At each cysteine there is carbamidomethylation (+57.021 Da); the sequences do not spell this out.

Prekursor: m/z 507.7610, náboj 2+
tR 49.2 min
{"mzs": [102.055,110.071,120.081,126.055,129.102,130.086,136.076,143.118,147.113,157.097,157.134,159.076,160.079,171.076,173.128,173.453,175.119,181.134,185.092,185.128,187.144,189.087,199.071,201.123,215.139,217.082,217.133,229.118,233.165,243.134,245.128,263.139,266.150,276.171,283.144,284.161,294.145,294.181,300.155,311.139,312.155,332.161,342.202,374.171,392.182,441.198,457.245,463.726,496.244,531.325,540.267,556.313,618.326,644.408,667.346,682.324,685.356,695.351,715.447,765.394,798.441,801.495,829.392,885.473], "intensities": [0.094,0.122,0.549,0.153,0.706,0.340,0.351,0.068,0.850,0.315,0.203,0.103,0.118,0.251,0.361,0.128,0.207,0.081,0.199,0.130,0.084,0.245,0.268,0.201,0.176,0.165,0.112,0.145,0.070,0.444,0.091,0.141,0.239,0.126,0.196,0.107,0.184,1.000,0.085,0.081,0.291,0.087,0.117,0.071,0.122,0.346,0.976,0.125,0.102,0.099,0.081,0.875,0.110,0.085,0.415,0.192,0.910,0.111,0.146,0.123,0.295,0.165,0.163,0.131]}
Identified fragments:
m/z 294.181: y2
m/z 457.245: y3
m/z 685.356: y5
m/z 556.313: y4
m/z 147.113: y1
m/z 129.102: y1-H2O
m/z 120.081: imm(F)
m/z 243.134: int(LE)
m/z 667.346: y5-H2O
m/z 173.128: int(SL-CO)
m/z 136.076: imm(Y)
m/z 441.198: b4-H2O
m/z 130.086: y1-NH3
m/z 798.441: y6
m/z 312.155: b3-H2O
m/z 199.071: b2-H2O
m/z 189.087: a2
m/z 201.123: int(SL)
m/z 283.144: int(YF-CO)
m/z 215.139: int(LE-CO)
m/z 217.082: b2
m/z 229.118: int(EV)
m/z 263.139: int(VY)
m/z 885.473: y7
m/z 276.171: y2-H2O
m/z 392.182: int(EVY)
m/z 342.202: int(LEV)
m/z 102.055: a1
m/z 540.267: b5-H2O
m/z 311.139: int(YF)
m/z 374.171: int(EVY-H2O)
Top candidate: ESLEVYFK 0.99
Precursor mass error: +0.5 ppm; Cleavages seen: 7 of 7; Precursor neutral mass: 1013.507 Da; Order not shown by the fragments: none

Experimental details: The study's record names Sulfurospirillum multivorans and Sulfurospirillum cavolei NBRC 109482. Conditions of this sample: material: cells; extract: crude extract, short SDS gel cleanup. Proteins were digested with trypsin. Run on Orbitrap Fusion, fragmented with HCD.